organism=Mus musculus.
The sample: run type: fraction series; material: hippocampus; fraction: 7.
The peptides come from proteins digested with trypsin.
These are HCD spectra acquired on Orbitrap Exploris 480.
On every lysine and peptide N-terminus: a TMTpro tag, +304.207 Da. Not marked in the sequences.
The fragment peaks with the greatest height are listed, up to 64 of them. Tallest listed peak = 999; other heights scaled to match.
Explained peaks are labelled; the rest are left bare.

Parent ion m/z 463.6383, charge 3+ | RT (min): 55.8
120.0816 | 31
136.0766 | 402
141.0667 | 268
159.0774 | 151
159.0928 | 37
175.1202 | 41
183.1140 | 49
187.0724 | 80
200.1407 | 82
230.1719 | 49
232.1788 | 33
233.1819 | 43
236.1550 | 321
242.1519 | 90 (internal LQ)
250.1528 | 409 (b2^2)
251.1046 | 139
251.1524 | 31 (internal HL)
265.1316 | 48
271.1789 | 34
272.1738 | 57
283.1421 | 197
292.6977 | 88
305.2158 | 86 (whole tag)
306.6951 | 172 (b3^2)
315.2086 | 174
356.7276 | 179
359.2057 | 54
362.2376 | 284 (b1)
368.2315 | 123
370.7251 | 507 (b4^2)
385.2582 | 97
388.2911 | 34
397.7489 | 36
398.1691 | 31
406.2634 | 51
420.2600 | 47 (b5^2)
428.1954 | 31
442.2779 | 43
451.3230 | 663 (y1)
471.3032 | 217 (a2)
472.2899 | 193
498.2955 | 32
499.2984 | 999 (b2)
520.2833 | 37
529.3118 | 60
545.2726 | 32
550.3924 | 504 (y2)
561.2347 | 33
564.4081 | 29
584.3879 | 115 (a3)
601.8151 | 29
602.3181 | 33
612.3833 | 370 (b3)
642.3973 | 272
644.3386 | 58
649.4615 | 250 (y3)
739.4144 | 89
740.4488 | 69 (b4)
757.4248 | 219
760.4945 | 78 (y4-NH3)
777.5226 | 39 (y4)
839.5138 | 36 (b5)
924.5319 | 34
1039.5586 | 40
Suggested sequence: GHLQVVK [very strong, 99%]
Modifications: only the fixed ones | Precursor mass error: +9.6 ppm | Intensity explained: 54% | Backbone bonds with an ion: 6 of 6 | Species: Mus musculus | Residues the ladder does not order: none